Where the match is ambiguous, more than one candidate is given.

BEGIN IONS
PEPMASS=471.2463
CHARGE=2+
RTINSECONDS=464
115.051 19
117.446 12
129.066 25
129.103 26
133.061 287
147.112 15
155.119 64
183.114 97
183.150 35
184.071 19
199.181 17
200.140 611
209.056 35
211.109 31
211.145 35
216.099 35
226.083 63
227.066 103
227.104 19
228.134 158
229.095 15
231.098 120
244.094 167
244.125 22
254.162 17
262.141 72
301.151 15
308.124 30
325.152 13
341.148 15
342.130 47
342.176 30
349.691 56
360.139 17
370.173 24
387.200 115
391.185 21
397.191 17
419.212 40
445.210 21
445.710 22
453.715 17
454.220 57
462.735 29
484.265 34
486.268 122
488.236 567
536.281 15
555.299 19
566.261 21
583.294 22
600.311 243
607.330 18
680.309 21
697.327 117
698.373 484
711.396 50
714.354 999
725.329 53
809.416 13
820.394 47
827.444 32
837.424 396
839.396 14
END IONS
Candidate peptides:
  NLNNVRPD (99%)
Formula: C38H64N14O14 | Precursor error: +5.7 ppm | Share of listed intensity explained: 46% | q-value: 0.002 | Observed mass: 940.478 Da | Termini: one end was not made by the enzyme | Order not shown by the fragments: P7-D8
Annotation:
mz,ion
200.140,a(2)
211.109,b(2)-NH3
228.134,b(2)
229.095,int NN
231.098,y(2)
254.162,int RP
325.152,b(3)-NH3
342.176,b(3)
370.173,y(3)-NH3
387.200,y(3)
462.735,parent-NH3²⁺
484.265,int NNVR
486.268,y(4)
600.311,y(5)
697.327,y(6)-NH3
711.396,b(6)
714.354,y(6)
827.444,y(7)

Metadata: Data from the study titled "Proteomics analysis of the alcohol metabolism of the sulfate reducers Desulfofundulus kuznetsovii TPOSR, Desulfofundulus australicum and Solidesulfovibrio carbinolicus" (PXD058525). Experimental condition: organism: Desulfofundulus kuznetsovii; strain: TPOSR; material: cells; genotype: wild type; treatment: electron donor: lactate (control); dose: 20 mM; time: mid-exponential phase; setting: 55 °C. The proteins were cleaved with trypsin. Instrument = Orbitrap Exploris 480; fragmentation = HCD.